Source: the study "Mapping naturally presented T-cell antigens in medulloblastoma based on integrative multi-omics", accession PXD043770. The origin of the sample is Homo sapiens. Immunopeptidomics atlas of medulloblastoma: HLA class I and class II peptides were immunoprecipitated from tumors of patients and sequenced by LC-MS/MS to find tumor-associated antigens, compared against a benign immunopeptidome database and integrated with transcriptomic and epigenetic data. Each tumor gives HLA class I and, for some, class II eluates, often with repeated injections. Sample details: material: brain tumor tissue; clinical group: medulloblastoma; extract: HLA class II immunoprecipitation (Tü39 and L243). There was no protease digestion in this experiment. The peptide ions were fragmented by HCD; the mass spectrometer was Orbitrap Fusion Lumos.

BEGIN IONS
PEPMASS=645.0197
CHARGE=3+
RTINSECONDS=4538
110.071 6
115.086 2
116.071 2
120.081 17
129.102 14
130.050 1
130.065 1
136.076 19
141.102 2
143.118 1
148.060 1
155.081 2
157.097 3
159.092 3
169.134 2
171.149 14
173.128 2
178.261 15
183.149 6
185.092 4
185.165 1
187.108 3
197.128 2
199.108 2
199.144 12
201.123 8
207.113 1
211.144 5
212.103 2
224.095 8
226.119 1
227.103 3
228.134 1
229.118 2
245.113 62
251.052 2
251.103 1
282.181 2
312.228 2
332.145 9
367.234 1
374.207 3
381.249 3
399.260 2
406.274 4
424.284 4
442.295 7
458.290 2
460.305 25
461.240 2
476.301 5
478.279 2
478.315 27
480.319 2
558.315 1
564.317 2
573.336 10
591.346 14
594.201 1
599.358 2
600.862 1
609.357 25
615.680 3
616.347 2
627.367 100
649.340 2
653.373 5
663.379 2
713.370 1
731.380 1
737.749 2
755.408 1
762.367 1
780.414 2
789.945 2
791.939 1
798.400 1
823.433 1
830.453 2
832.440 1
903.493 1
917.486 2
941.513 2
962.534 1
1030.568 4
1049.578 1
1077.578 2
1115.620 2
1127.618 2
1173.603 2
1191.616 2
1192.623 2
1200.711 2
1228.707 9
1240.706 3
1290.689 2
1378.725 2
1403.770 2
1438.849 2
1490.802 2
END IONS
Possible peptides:
1. VVISVNPYRSLPIYSPE (firm, 99%)
Chemical formula: C90H141N21O26 | Precursor error: +0.8 ppm | Matched intensity: 28% | Bonds covered: 11 of 16 | From protein: Unconventional myosin-Ib (MYO1B, O43795) | Species: Homo sapiens | Residues the ladder does not order: V5-S10
Identified fragments: y2 = 245.113, imm(Y) = 136.076, a2 = 171.149, b2 = 199.144, b11 = 1228.707, y3 = 332.145, y2-H2O = 227.103, b4-H2O = 381.249, int(PIY) = 374.207, y16(2+) = 917.486, int(PIYS) = 461.240, b13 = 1438.849, b10 = 1115.620, b5-H2O = 480.319, b3 = 312.228, a11 = 1200.711, b4 = 399.260, b12(2+) = 663.379, b10(2+) = 558.315, y1-H2O = 130.050, y1 = 148.060